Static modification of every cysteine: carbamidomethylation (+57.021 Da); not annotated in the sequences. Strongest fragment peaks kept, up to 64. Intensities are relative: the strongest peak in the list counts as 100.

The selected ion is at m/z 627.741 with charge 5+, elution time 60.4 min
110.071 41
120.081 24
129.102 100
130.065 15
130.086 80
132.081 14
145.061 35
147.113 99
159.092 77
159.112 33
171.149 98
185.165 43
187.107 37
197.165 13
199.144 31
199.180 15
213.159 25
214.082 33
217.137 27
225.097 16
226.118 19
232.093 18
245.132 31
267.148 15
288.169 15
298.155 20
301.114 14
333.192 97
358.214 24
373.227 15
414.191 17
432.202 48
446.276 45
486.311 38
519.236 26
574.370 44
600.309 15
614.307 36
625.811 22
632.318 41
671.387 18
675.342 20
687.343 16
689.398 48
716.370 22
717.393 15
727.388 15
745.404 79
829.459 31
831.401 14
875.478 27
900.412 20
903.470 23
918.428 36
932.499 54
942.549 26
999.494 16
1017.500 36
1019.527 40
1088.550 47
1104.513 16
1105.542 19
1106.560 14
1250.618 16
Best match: FFHSLLGTNAKMLIIVVSGSSGWDKLWK
Probability: 99%
Modifications: none
Cleavages seen: 17 of 27
Protein's organism: Homo sapiens
Precursor neutral mass: 3133.669 Da
Fragment matches:
m/z 110.071: H immonium
m/z 120.081: F immonium
m/z 129.102: y1-H2O
m/z 130.086: y1-NH3
m/z 145.061: SG internal
m/z 147.113: y1
m/z 159.092: W immonium
m/z 159.112: VS-CO internal
m/z 171.149: VV-CO internal
m/z 185.165: IV-CO internal
m/z 187.107: VS internal
m/z 199.144: VV internal
m/z 213.159: IV internal
m/z 214.082: SGS-H2O internal
m/z 217.137: ML-CO internal
m/z 225.097: HS internal
m/z 232.093: SGS internal
m/z 245.132: ML internal
m/z 267.148: a2
m/z 333.192: y2
m/z 358.214: MLI internal
m/z 373.227: KML internal
m/z 414.191: b3-H2O
m/z 432.202: b3
m/z 446.276: y3
m/z 486.311: KMLI internal
m/z 519.236: b4
m/z 574.370: y4
m/z 600.309: b11-NH3 2+
m/z 614.307: b5-H2O
m/z 625.811: y11 2+
m/z 632.318: b5
m/z 671.387: y5-H2O
m/z 675.342: y12 2+
m/z 689.398: y5
m/z 716.370: y13-NH3 2+
m/z 727.388: b6-H2O
m/z 745.404: b6
m/z 875.478: y6
m/z 903.470: b8
m/z 932.499: y7
m/z 999.494: b9-H2O
m/z 1019.527: y8
m/z 1088.550: b10
m/z 1106.560: y9
m/z 1250.618: y11

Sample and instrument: Sampled organism(s): Homo sapiens. The enzyme used for digestion was trypsin. Peptide fragmentation: HCD.